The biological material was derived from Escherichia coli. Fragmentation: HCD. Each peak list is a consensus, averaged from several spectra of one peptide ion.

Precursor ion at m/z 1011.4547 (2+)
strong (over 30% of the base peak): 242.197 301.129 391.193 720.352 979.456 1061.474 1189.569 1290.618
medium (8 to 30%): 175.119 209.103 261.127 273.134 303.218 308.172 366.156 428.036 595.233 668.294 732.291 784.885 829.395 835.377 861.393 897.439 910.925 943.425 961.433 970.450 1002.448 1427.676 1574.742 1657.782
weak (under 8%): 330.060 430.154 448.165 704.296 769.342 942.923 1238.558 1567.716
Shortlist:
#1 HYM[+15.9949]FHTKPEDLTDSER (confident)
Theoretical neutral mass: 2020.8949 Da; Protein: S-adenosylmethionine decarboxylase proenzyme (speD, P0A7F6); Protein positions: 226-241; Taxon: Escherichia coli; Residues whose order the peaks leave open: P8-E9, L11-D13, S14-E15
Ions assigned:
175.119 → y1
391.193 → y3
720.352 → y6
835.377 → y7
1061.474 → y9
1189.569 → y10
1290.618 → y11
1427.676 → y12
1574.742 → y13
861.393 → y14^2+
942.923 → y15^2+
301.129 → b2
448.165 → b3
595.233 → b4
732.291 → b5
961.433 → b7
1657.782 → y14-64
829.395 → y14-64^2+
910.925 → y15-64^2+
430.154 → b3-18
668.294 → b5-64
769.342 → b6-64
897.439 → b7-64
943.425 → b7-18
1238.558 → b10-64
1567.716 → b13-64
273.134 → a2
704.296 → a5
979.456 → precursor-64^2+
1002.448 → precursor-18^2+